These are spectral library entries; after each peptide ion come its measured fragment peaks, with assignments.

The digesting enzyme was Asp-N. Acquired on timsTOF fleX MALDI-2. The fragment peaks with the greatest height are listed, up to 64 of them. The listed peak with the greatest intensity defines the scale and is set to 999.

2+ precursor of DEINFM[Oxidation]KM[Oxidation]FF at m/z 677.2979
(178.102 149)
(181.060 251)
(203.118 149)
(214.086 256)
(217.084 906) "a2"
(220.108 135)
(231.116 158)
(235.130 218)
(245.077 999) "b2"
(252.191 163)
(256.129 130)
(259.109 158)
(260.136 130)
(262.117 274)
(276.138 372)
(277.169 181)
(286.120 279)
(304.130 177)
(312.158 149)
(313.158 297) "y2"
(317.658 144)
(325.174 139)
(341.167 135)
(342.184 232)
(347.128 158)
(358.165 260) "b3"
(369.226 144)
(387.169 181)
(388.177 167)
(388.200 144)
(396.197 135) "y3-64"
(397.196 321)
(398.224 135)
(405.195 139)
(409.148 158)
(409.159 516) "NFM[Oxidation] internal"
(439.196 228) "b7-17(2+)"
(444.157 158)
(445.246 130)
(473.245 167)
(475.250 158)
(503.220 135)
(576.228 172)
(580.248 135)
(588.292 139) "y4"
(618.186 139)
(620.265 214)
(626.309 153)
(633.298 158)
(637.274 139)
(645.301 307) "parent-64(2+)"
(669.371 139)
(736.323 195)
(749.282 321) "b6-17"
(768.348 163)
(818.386 474)
(834.399 144)
(868.443 618)
(884.400 172)
(894.409 195) "b7"
(932.435 390)
(979.485 172)
(996.435 283) "y7"
(1231.504 139)
ID confidence: very strong, 99%